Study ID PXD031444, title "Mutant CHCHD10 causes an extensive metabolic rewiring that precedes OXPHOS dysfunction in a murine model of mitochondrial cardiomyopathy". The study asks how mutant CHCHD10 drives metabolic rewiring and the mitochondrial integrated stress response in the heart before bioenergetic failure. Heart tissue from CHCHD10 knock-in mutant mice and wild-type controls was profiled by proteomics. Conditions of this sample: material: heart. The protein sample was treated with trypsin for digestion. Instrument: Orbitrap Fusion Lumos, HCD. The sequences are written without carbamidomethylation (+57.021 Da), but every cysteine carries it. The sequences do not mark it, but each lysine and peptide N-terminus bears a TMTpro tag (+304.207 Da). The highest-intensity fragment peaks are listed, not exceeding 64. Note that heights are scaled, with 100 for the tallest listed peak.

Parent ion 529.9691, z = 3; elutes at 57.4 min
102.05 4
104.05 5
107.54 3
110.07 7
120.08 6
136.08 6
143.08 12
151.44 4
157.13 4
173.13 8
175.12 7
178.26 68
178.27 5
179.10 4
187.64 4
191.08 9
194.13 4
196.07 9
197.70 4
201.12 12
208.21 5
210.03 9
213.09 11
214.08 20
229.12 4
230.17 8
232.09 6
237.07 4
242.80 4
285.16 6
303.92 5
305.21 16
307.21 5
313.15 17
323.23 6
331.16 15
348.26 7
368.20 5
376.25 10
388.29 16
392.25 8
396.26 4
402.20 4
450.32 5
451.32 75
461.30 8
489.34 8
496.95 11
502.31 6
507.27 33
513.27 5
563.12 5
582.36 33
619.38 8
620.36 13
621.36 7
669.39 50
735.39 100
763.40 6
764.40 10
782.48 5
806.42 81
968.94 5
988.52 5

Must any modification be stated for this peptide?
None to report.

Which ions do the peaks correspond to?
451.32 y1, 582.36 y2, 669.39 y3, 782.48 y4, 392.25 b1, 507.27 b2, 620.36 b3, 735.39 b4, 806.42 b5, 988.52 b7-H2O, 173.13 internal IS-CO, 201.12 internal IS, 229.12 internal DL, 104.05 immonium M, 305.21 whole tag

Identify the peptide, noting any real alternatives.
SDLDAISMK - confident, 99%